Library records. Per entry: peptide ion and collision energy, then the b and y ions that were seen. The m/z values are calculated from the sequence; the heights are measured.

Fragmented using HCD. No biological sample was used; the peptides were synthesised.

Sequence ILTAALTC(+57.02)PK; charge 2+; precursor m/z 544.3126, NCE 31
147.113 32 = y1
227.175 44 = b2
244.166 19 = y2
328.223 8 = b3
345.186 1 = y6^2
399.260 6 = b4
404.196 23 = y3
470.297 5 = b5
505.244 33 = y4
618.328 27 = y5
684.429 3 = b7
689.365 50 = y6
760.402 25 = y7
861.450 100 = y8
974.534 12 = y9

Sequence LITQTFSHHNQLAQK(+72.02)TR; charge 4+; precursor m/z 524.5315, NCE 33
175.119 19 = y1
202.119 5 = y4^3
227.175 29 = b2
238.645 1 = y3^2
276.167 19 = y2
302.674 3 = y4^2
328.223 3 = b3
338.193 2 = y5^2
393.868 4 = b10^3
476.283 44 = y3
533.277 2 = b9^2
584.315 17 = y9^2
590.299 10 = b10^2
604.341 94 = y4
623.650 10 = y15^3
652.845 16 = y10^2
654.328 29 = b11^2
675.378 100 = y5
696.361 17 = y11^2
710.870 4 = b12^2
746.389 3 = b13^2
769.895 23 = y12^2
788.462 24 = y6
820.419 76 = y13^2
884.448 6 = y14^2
916.521 14 = y7
934.972 7 = y15^2
1030.564 24 = y8
1167.623 18 = y9
1391.714 2 = y11

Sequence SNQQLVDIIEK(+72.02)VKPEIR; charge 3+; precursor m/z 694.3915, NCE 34
175.119 36 = y1
202.082 31 = b2
209.126 3 = y3^2
288.203 48 = y2
330.141 24 = b3
458.199 13 = b4
471.293 17 = y7^2
514.298 100 = y4
535.814 19 = y8^2
592.356 27 = y9^2
642.393 52 = y5
648.898 27 = y10^2
706.411 61 = y11^2
741.462 45 = y6
755.946 58 = y12^2
812.488 35 = y13^2
897.486 5 = b15^2
940.546 3 = y15^2
941.578 42 = y7
1070.620 69 = y8
1183.704 48 = y9
1296.789 13 = y10
1411.816 24 = y11
1510.884 11 = y12

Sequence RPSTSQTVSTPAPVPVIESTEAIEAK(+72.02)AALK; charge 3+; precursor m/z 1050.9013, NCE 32
147.113 23 = y1
260.197 24 = y2
331.234 29 = y3
402.271 39 = y4
523.267 9 = b10^2
602.387 8 = y5
607.312 32 = b12^2
655.839 20 = b13^2
657.331 32 = b6
673.424 10 = y6
705.373 16 = b14^2
753.899 14 = b15^2
758.379 20 = b7
802.467 13 = y7
857.448 17 = b8
871.483 10 = y16^2
915.551 50 = y8
944.480 23 = b9
986.588 73 = y9
1018.537 5 = b20^2
1045.527 84 = b10
1053.588 33 = y20^2
1083.058 19 = b21^2
1115.631 39 = y10
1213.617 94 = b12
1216.678 35 = y11
1303.710 29 = y12
1310.670 5 = b13
1409.738 100 = b14
1410.735 80 = b27^2
1432.753 42 = y13
1545.837 28 = y14
1605.859 6 = b16
1741.958 49 = y16
1841.027 22 = y17

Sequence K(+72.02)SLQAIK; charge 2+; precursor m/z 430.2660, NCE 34
147.113 93 = y1
260.197 33 = y2
288.155 30 = b2
331.234 41 = y3
401.239 21 = b3
459.293 23 = y4
529.298 13 = b4
572.377 37 = y5
600.335 18 = b5
659.409 100 = y6

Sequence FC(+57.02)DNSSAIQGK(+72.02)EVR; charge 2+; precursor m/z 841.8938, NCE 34
175.119 32 = y1
274.187 29 = y2
403.230 21 = y3
603.346 10 = y4
660.367 86 = y5
788.426 100 = y6
901.510 88 = y7
972.547 74 = y8
1059.579 99 = y9
1146.611 68 = y10
1260.654 42 = y11
1375.681 93 = y12

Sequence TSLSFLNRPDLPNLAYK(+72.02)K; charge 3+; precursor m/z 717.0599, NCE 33
147.113 20 = y1
189.087 48 = b2
302.171 4 = b3
347.229 67 = y2
389.203 7 = b4
453.258 11 = y7^2
510.292 38 = y3
581.329 27 = y4
693.891 5 = y11^2
694.413 12 = y5
750.912 24 = y12^2
807.454 39 = y13^2
808.456 26 = y6
880.988 40 = y14^2
905.509 29 = y7
924.504 100 = y15^2
981.046 38 = y16^2
1018.593 19 = y8
1024.562 10 = y17^2
1131.579 15 = b10
1230.673 14 = y10
1244.663 7 = b11
1386.774 5 = y11
1500.817 3 = y12

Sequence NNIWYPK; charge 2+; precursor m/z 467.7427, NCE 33
147.113 32 = y1
229.093 26 = b2
244.166 100 = y2
297.158 4 = y4^2
342.177 8 = b3
407.229 29 = y3
593.308 21 = y4
691.320 3 = b5
706.392 7 = y5
820.435 2 = y6

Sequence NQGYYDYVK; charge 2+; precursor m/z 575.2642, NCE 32
147.113 80 = y1
243.109 64 = b2
246.181 36 = y2
300.130 17 = b3
344.171 1 = y5^2
409.245 29 = y3
425.703 5 = y6^2
524.271 42 = y4
687.335 54 = y5
850.398 18 = y6
904.347 1 = b7
907.420 100 = y7
1035.478 2 = y8

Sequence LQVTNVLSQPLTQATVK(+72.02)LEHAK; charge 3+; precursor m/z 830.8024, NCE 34
147.113 4 = y1
218.150 7 = y2
242.150 100 = b2
299.171 2 = y5^2
341.218 15 = b3
355.209 18 = y3
399.229 1 = y6^2
442.266 5 = b4
484.251 15 = y4
499.287 1 = y8^2
534.806 1 = y9^2
556.309 6 = b5
597.336 18 = y5
649.359 6 = y11^2
655.377 18 = b6
705.901 1 = y12^2
754.428 30 = y13^2
768.461 3 = b7
797.452 31 = y6
818.457 3 = y14^2
855.493 1 = b8
861.973 2 = y15^2
896.520 18 = y7
918.515 4 = y16^2
983.552 5 = b9
997.568 35 = y8
1068.599 37 = b19^2
1068.605 37 = y9
1075.594 2 = y19^2
1196.663 19 = y10
1297.711 36 = y11
1410.795 7 = y12
1507.848 73 = y13
1635.906 4 = y14
1722.938 10 = y15
1836.023 3 = y16

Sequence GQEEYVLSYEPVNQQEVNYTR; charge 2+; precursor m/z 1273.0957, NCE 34
175.119 29 = y1
186.087 21 = b2
276.167 7 = y2
315.130 11 = b3
439.230 10 = y3
553.273 19 = y4
607.236 14 = b5
652.341 13 = y5
1347.665 100 = y11
1476.708 24 = y12
1726.803 28 = y14
1839.887 12 = y15

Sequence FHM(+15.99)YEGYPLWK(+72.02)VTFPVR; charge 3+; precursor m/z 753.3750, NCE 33
175.119 33 = y1
186.124 2 = y3^2
285.135 12 = b2
371.240 34 = y3
432.170 14 = b3
472.684 4 = b7^2
518.309 38 = y4
521.210 5 = b8^2
552.814 4 = y8^2
595.233 7 = b4
619.356 100 = y5
657.882 3 = y10^2
718.425 97 = y6
724.276 7 = b5
781.297 14 = b6
918.541 78 = y7
944.361 67 = b7
1041.413 3 = b8
1104.620 54 = y8
1154.498 20 = b9
1217.704 9 = y9
1314.757 4 = y10
1340.577 7 = b10

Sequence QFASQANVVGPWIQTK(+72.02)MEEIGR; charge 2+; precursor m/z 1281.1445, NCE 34
175.119 86 = y1
232.140 64 = y2
276.134 79 = b2
345.224 62 = y3
347.171 78 = b3
434.203 47 = b4
474.267 44 = y4
603.310 23 = y5
633.299 24 = b6
734.350 35 = y6
846.410 19 = b8
934.466 27 = y7
945.479 18 = b9
1000.517 25 = y17^2
1035.514 39 = y8
1163.573 56 = y9
1165.578 51 = b20^2
1276.657 31 = y10
1559.789 42 = y12
1616.810 100 = y13
1715.879 43 = y14